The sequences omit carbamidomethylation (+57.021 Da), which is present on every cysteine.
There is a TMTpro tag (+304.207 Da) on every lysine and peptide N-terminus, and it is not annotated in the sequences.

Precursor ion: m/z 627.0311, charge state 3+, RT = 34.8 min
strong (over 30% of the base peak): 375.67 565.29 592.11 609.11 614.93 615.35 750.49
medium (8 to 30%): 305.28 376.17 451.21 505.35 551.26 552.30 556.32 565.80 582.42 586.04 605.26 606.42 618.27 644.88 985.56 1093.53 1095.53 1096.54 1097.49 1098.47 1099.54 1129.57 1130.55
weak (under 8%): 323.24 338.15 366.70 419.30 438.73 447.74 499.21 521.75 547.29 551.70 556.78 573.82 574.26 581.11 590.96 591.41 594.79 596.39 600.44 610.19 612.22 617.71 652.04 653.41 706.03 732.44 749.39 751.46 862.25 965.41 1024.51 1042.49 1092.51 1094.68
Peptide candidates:
- VTPPTGQGSPTTK, 99%
PTMs: only the fixed ones
Calculated monoisotopic mass: 1878.0708 Da
Explained intensity: 34%
Protein match: Amine oxidase (KY5_6313, A0A291QHY4)
Residues: 276-288
Species: Streptomyces formicae
Neutral mass: 1878.071 Da
Identified fragments:
y4 750.49
y4++ 375.67
b9++ 565.29
b9 1129.57
y2 552.30
b9-H2O++ 556.32
y1 451.21
b2 505.35
b7 985.56
b9 13C 1130.55
y5++ 419.30
b8++ 521.75
b8-H2O 1024.51
a3 574.26
y4 13C 751.46
y4-H2O 732.44
y9++ 590.96
y6++ 447.74
y3 653.41
b8 1042.49

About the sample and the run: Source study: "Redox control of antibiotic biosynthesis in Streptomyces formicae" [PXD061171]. Sample organism: Streptomyces formicae. Sample conditions: material: whole-cell biomass; medium: SFM agar; time: 5 days growth. The protein sample was treated with trypsin for digestion. Instrument: Orbitrap Eclipse (fragmentation by CID). Low-resolution MS/MS; allow 0.5 m/z on fragment masses.